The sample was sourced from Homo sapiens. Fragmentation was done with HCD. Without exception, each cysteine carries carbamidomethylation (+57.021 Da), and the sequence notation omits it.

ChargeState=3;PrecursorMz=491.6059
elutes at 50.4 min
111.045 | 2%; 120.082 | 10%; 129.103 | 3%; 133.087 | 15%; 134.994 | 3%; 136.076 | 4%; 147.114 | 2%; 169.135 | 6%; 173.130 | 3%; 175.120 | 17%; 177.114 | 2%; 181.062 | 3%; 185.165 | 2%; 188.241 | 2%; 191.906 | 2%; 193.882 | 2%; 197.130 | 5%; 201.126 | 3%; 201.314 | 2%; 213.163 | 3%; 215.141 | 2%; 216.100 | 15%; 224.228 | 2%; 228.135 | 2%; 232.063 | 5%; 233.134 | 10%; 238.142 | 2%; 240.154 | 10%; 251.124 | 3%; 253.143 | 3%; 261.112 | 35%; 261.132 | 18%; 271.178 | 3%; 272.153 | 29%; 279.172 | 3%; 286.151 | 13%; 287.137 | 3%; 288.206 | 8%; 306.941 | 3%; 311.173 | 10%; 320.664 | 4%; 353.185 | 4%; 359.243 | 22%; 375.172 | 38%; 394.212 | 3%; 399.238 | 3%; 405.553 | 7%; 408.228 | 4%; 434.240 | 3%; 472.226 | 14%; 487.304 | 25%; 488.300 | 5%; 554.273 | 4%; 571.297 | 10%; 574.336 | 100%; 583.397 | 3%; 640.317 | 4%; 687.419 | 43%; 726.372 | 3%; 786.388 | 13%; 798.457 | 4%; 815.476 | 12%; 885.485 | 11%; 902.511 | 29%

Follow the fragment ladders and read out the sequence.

The precursor ion at m/z 491.6059 carries charge 3+, so its neutral mass is 1471.796 Da.

Stepping through the y ions from the C-terminus, beginning from water plus a proton (19.018):
y1 175.120: +156.102 = R
y2 288.206: +113.086 = L/I
y3 359.243: +71.037 = A
y4 487.304: +128.061 = Q
y5 574.336: +87.032 = S
y6 687.419: +113.083 = L/I
y7 815.476: +128.057 = Q
y8 902.511: +87.035 = S
Between the last y ion and the whole peptide (MH+): 570.29 = a stretch of undetermined residues

b series, reading in from the N-terminus, initial value a proton (1.007):
b2 261.132: +260.125 = a gap consistent with L/I + M(+15.99), or P + Y
b3 375.172: +114.040 = N
b4 472.226: +97.054 = P
b5 571.297: +99.071 = V
b7 786.388: +215.091 = a gap consistent with N + T, or Q + S

Result: {260.125}NPVSQLSQALR, incomplete where a mass is shown. L = Leu or Ile.

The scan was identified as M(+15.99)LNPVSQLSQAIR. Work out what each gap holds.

260.125: M(+15.99)L, 260.119 by calculation
Peptide mass: 1471.782 Da (calculated).

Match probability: 99%
Marked peaks:
- 173.130: internal LS-CO
- 175.120: y1
- 197.130: b2-CH4SO
- 201.126: internal LS
- 216.100: internal SQ
- 228.135: internal LN
- 233.134: a2
- 261.132: b2
- 271.178: y2-NH3
- 287.137: internal SQA
- 288.206: y2
- 311.173: b3-CH4SO
- 359.243: y3
- 375.172: b3
- 399.238: y7-H2O++
- 408.228: b4-CH4SO
- 472.226: b4
- 487.304: y4
- 554.273: b5-NH3
- 571.297: b5
- 574.336: y5
- 640.317: b6-H2O
- 687.419: y6
- 786.388: b7
- 798.457: y7-NH3
- 815.476: y7
- 885.485: y8-NH3
- 902.511: y8